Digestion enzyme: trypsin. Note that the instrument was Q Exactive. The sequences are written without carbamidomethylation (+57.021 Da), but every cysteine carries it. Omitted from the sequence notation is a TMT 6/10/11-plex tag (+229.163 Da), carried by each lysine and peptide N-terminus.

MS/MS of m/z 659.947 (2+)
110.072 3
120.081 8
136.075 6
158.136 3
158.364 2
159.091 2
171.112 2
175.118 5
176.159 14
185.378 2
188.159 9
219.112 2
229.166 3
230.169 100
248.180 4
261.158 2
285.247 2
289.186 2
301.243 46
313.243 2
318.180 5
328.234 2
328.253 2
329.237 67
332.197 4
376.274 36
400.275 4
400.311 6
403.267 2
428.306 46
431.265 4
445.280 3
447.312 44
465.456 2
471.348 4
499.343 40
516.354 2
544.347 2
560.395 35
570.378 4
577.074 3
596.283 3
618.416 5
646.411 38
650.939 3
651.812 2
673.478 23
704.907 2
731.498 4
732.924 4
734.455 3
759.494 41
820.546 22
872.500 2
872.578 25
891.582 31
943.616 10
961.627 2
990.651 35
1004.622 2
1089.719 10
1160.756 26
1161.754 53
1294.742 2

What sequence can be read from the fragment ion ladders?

In neutral form, the 2+ precursor at m/z 659.947 has a mass of 1317.879 Da.

Beginning at water plus a proton (19.018), read the y ions from the C-terminus:
y1 376.274: +357.256 = K(+229.16)
y2 447.312: +71.038 = A
y3 560.395: +113.083 = L/I
y4 673.478: +113.083 = L/I
y5 820.546: +147.068 = F
y6 891.582: +71.036 = A
y7 990.651: +99.069 = V
The last y ion falls 328.24 short of MH+, which corresponds to V with the terminal +229.16

The b ladder begins at 1.007 (a proton) and is read from the N-terminus:
b1 329.237: +328.230 = V with the terminal +229.16
b2 428.306: +99.069 = V
b3 499.343: +71.037 = A
b4 646.411: +147.068 = F
b5 759.494: +113.083 = L/I
b6 872.578: +113.084 = L/I
b7 943.616: +71.038 = A
From the last b ion up to MH+ less water: 357.26 = K(+229.16)

Match: VVAFLLAK, calculated mass 1317.879 Da. Note that the steps do not separate L from I.

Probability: 0.99
Fragment matches: 376.274 = y1, 447.312 = y2, 560.395 = y3, 673.478 = y4, 820.546 = y5, 891.582 = y6, 990.651 = y7, 329.237 = b1, 428.306 = b2, 499.343 = b3, 646.411 = b4, 759.494 = b5, 872.578 = b6, 943.616 = b7, 301.243 = a1, 400.311 = a2, 471.348 = a3, 618.416 = a4, 731.498 = a5, 650.939 = precursor-H2O^2, 171.112 = int VA, 219.112 = int AF, 261.158 = int FL, 318.180 = int VAF, 332.197 = int AFL, 431.265 = int VAFL, 445.280 = int AFLL, 120.081 = F immonium, 230.169 = intact tag